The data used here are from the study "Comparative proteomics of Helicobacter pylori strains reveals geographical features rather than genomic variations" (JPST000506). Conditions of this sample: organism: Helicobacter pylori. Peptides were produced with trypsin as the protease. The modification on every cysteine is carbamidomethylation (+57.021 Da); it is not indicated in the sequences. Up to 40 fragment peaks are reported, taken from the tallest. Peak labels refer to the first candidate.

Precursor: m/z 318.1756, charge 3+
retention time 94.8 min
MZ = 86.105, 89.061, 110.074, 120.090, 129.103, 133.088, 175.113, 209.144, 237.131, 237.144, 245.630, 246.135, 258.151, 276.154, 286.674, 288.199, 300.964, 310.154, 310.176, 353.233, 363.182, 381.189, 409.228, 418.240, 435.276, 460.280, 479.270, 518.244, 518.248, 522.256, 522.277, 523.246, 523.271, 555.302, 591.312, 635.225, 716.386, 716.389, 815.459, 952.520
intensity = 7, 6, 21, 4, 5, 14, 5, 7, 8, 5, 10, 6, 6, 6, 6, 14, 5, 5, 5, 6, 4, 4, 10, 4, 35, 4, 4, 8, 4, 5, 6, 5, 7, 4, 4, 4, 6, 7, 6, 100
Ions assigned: 110.07: imm(H), 209.14: a2, 237.13: b2, 286.67: y4++, 288.20: y2, 363.18: b4-H2O, 381.19: b4, 418.24: y3-NH3, 435.28: y3, 518.25: b5, 555.30: y4-NH3, 716.39: y6, 815.46: y7
Candidate sequences: {"HVGSHFLR": "95%"}
Modified residues: none; Molecular formula: C43H65N15O10; Calculated monoisotopic mass: 951.5039 Da; Precursor mass error: +1.1 ppm; Share of listed intensity explained: 32%; Bond coverage: 5 of 7; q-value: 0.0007